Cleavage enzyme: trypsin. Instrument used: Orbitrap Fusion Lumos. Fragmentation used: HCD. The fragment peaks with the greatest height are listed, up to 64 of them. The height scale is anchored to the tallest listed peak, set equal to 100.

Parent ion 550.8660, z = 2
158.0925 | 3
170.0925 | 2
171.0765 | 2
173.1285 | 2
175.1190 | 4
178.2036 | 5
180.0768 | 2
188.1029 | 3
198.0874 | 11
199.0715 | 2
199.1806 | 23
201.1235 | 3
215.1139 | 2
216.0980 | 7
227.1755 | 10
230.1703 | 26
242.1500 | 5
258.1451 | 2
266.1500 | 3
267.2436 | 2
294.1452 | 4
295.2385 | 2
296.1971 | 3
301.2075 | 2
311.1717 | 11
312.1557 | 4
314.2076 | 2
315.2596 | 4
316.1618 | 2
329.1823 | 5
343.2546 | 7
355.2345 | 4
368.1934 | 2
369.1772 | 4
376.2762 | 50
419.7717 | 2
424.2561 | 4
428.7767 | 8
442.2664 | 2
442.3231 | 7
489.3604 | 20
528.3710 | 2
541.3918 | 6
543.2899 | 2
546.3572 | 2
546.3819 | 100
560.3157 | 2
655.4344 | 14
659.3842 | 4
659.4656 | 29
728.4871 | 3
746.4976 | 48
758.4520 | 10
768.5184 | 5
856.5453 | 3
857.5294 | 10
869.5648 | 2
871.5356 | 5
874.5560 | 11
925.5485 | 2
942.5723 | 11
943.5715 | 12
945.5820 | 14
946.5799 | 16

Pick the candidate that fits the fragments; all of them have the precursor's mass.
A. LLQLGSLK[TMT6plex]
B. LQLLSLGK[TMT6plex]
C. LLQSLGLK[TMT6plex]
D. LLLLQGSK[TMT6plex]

Option: C; peptide: LLQSLGLK[TMT6plex]. In terms of matched b and y ions, the counts are 6 for A, 5 for B, 9 for C and 3 for D.

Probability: 0.99
Fragment matches: y3 = 546.3819, y1 = 376.2762, y5 = 746.4976, y4 = 659.4656, cleaved tag = 230.1703, a2 = 199.1806, y2 = 489.3604, int. LQS-H2O = 311.1717, y6 = 874.5560, int. QS-H2O = 198.0874, y6-NH3 = 857.5294, b2 = 227.1755, y6-H2O 2+ = 428.7767, int. QS = 216.0980, int. LQS = 329.1823, int. LQ = 242.1500, b4-H2O = 424.2561, b3 = 355.2345, y6-H2O = 856.5453, y5-H2O = 728.4871, int. QS-CO = 188.1029, int. SL = 201.1235, int. SL-CO = 173.1285, int. SLG = 258.1451, y3-H2O = 528.3710, b4 = 442.2664